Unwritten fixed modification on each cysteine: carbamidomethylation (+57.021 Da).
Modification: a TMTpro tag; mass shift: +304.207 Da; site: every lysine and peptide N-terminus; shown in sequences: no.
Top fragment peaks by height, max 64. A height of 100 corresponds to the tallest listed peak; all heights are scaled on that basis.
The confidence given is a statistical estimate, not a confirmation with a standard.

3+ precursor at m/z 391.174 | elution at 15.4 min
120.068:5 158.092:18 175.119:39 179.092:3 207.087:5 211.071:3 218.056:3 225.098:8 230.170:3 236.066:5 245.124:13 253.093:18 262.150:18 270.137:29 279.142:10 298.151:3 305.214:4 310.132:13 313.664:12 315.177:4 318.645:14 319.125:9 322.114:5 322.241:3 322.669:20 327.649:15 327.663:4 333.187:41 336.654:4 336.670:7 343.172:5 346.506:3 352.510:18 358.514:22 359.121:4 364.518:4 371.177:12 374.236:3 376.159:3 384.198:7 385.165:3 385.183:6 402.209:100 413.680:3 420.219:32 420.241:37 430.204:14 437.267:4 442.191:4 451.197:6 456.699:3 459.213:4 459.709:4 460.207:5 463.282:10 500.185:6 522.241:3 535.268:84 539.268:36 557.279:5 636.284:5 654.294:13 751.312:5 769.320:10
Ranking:
* DDHS(+79.97)ASR (confidence 0.99)
Mods: phosphorylation on S4; Share of listed intensity explained: 66%; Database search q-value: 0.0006; Source protein: Periphilin-1 (PPHLN1, Q8NEY8); Position in protein: 89-95; Organism: Homo sapiens; Order taken from the database: none
Fragment ions: 175.119 is y1+ | 262.150 is y2+ | 333.187 is y3+ | 500.185 is y4+ | 319.125 is y5++ | 420.241 is b1+ | 535.268 is b2+ | 336.670 is b3++ | 158.092 is y1-NH3+ | 245.124 is y2-NH3+ | 315.177 is y3-H2O+ | 402.209 is y4-H3PO4+ | 539.268 is y5-H3PO4+ | 270.137 is y5-H3PO4++ | 654.294 is y6-H3PO4+ | 327.649 is y6-H3PO4++ | 327.663 is b3-H2O++ | 371.177 is b4-H3PO4++ | 358.514 is parent-H3PO4+++ | 385.165 is parent-H2O+++ | 225.098 is int. DH-CO | 253.093 is int. DH | 305.214 is tag ion

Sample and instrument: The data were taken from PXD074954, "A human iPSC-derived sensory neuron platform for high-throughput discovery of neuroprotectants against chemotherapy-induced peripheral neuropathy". The sample comes from Homo sapiens. Experimental condition: run type: fraction series; extract: Fe-NTA phosphopeptide enrichment; fraction: 17. The proteins underwent trypsin digestion. Peptides were fragmented with HCD and the spectra were recorded on Orbitrap Ascend.